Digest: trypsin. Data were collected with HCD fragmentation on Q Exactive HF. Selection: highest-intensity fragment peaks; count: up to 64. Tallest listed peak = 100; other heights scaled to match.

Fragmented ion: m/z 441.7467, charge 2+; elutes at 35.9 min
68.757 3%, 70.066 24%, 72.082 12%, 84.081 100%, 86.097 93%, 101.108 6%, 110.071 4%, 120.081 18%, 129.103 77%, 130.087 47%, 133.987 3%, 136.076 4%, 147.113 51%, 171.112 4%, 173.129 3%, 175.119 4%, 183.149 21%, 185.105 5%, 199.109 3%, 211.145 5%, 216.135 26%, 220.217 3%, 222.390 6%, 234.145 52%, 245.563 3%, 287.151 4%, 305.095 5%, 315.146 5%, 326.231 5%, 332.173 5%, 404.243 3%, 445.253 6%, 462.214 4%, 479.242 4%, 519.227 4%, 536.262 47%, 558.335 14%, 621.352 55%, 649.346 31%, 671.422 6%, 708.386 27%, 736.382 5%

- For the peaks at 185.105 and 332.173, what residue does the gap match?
  The gap comes to 147.068. The residue that fits is phenylalanine (F), residue mass 147.068.

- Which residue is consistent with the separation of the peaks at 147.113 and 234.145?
  A residue mass of 87.032, that of serine (S), matches the observed gap of 87.032.

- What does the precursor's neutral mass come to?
  In daltons, 881.479, from (m/z − 1.00728) × 2.

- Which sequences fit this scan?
  (+27.99)-RFFGLSK
Confidence in the match: 90%
Other contenders: none

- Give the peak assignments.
  immonium K-NH3 (84.081); immonium L/I (86.097); y1-H2O (129.103); a5 (621.352); y2 (234.145); y1 (147.113); y1-NH3 (130.087); b4 (536.262); b5 (649.346); a6 (708.386); y2-H2O (216.135); immonium F (120.081); immonium K (101.108); b6 (736.382); b2 (332.173); b1 (185.105); b2-NH3 (315.146); b3-NH3 (462.214); b3 (479.242); b4-NH3 (519.227); internal-GL (171.112); y4 (404.243)